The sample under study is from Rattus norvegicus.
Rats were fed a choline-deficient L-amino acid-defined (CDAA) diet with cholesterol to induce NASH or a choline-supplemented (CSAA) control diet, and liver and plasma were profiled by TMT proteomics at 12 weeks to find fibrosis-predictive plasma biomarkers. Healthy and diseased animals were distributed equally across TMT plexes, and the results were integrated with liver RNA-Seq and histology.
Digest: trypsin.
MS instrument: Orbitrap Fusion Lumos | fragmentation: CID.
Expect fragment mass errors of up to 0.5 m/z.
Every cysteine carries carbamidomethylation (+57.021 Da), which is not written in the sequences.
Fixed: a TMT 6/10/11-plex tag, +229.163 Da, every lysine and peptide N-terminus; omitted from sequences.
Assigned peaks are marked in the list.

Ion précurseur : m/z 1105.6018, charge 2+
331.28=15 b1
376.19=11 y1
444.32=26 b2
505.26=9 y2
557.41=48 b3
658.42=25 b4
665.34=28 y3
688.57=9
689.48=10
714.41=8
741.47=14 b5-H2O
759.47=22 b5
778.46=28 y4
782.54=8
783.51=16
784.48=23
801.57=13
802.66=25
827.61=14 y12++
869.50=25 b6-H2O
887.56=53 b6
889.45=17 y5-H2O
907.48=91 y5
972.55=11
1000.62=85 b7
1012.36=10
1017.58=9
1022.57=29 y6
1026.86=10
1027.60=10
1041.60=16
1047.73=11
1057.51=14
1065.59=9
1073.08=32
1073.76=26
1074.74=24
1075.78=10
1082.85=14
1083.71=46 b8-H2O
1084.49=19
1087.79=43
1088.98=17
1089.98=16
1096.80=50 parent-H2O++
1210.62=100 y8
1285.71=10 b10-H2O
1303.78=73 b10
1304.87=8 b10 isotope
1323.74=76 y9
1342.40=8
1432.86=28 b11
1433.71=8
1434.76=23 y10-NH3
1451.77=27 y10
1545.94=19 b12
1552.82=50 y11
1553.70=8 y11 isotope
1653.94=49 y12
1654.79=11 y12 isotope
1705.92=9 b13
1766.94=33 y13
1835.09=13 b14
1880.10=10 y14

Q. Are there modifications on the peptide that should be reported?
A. No modification to report.

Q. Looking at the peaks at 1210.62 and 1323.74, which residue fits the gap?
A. The gap is 113.12, which matches leucine or isoleucine (L/I), residue mass 113.08.

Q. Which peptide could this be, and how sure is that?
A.
  TILTTQLTSDELCEK (almost certain, 99%)

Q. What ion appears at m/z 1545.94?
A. m/z 1545.94 is identified as b12, representing the first 12 residues (TILTTQLTSDEL), charge 1+.

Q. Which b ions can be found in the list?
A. b1, b2, b3, b4, b5, b6, b7, b10, b11, b12, b13 and b14.